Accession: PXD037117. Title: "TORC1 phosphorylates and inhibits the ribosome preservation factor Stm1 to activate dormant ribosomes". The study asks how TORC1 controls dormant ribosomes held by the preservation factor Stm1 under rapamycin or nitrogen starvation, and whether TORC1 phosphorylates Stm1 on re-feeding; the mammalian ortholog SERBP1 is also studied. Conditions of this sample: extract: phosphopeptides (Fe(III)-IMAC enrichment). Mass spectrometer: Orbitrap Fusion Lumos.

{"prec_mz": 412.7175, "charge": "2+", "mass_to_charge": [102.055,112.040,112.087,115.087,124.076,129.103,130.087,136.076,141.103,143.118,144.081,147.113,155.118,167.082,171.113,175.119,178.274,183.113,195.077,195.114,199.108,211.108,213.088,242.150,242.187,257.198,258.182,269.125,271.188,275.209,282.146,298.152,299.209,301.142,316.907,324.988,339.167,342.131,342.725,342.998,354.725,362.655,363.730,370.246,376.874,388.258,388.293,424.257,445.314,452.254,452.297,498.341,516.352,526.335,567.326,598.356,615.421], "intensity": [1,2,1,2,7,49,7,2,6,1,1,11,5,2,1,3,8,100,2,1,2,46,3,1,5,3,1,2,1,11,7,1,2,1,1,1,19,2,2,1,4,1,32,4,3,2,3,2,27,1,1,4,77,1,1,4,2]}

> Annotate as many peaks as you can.
147.113 y1 | 275.209 y2 | 388.293 y3 | 445.314 y4 | 516.352 y5 | 615.421 y6 | 129.103 y1-H2O | 130.087 y1-NH3 | 257.198 y2-H2O | 258.182 y2-NH3 | 211.108 b2-H3PO4 | 282.146 b3-H3PO4 | 339.167 b4-H3PO4 | 452.254 b5-H3PO4 | 363.730 parent-H3PO4 2+ | 143.118 int(VA-CO) | 171.113 int(VA) | 242.150 int(AGL) | 242.187 int(LK) | 299.209 int(GLK) | 370.246 int(AGLK)

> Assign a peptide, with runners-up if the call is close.
(ac)-S(ph)VAGLKK - secure, 99%

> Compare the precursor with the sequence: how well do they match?
The theoretical m/z is 412.7175, which gives an error of 0.0 ppm.

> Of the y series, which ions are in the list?
y1, y2, y3, y4, y5 and y6.

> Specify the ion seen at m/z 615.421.
m/z 615.421 = y6; the last 6 residues (VAGLKK), charge 1+.